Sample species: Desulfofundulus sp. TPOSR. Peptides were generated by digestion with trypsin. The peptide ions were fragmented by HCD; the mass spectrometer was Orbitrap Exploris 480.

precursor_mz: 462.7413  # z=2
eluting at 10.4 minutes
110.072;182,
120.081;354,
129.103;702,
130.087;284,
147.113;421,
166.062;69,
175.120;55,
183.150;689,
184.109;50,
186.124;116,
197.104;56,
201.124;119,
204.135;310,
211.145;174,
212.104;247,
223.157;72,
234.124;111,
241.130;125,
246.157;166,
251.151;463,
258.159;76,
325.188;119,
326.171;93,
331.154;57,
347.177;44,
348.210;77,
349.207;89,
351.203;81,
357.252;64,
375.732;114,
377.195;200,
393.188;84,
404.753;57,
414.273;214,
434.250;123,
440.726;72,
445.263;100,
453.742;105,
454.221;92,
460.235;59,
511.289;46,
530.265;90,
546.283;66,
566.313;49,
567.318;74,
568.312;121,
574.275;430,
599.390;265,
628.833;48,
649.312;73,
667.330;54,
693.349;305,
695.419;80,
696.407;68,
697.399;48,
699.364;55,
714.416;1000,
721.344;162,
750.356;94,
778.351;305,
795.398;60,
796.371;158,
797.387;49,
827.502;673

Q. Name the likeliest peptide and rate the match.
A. TRW[Oxidation]NFGK (90%)

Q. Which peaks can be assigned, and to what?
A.
- F immonium, 120.081
- y1-H2O, 129.103
- y1-NH3, 130.087
- y1, 147.113
- y2-H2O, 186.124
- y2, 204.135
- b2-NH3, 241.130
- b2, 258.159
- y3, 351.203
- p-NH3²⁺, 454.221
- b3, 460.235
- a4, 546.283
- b4, 574.275
- y5, 667.330
- a5, 693.349
- b5, 721.344
- b6, 778.351

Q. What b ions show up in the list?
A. b2, b3, b4, b5 and b6.

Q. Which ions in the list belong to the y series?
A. y1, y2, y3 and y5.

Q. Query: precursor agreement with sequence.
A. From the calculated m/z, 462.7380, an error of +7.2 ppm follows.